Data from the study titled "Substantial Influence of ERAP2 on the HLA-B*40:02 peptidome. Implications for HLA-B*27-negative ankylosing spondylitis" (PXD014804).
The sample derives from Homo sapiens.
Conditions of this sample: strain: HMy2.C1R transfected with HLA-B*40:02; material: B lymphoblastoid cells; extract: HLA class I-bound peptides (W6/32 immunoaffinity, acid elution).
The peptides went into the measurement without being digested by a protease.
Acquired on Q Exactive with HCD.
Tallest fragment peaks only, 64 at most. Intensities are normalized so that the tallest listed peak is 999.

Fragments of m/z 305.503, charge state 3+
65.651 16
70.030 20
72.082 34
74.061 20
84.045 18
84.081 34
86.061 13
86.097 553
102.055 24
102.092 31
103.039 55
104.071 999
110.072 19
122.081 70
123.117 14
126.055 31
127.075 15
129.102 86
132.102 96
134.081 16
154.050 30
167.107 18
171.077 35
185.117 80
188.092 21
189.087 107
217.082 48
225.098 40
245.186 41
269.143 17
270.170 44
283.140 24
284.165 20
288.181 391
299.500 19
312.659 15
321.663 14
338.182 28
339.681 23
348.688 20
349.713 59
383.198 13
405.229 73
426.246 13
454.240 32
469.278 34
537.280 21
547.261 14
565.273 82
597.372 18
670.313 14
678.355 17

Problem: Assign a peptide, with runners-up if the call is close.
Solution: SETKSHLL, confident

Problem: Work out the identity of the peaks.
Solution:
86.10 Imm-L/I
189.09 a2
132.10 y1
405.23 y7-H2O++
349.71 y6++
217.08 b2
245.19 y2
469.28 y4
84.08 Imm-K-NH3
454.24 internal TKSH
338.18 internal SHL
102.06 Imm-E
74.06 Imm-T
299.50 p-H2O+++
110.07 Imm-H
597.37 y5
84.05 Imm-E-H2O
670.31 b6
383.20 b7-H2O++

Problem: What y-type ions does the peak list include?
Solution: y1, y2, y4, y5 and y6.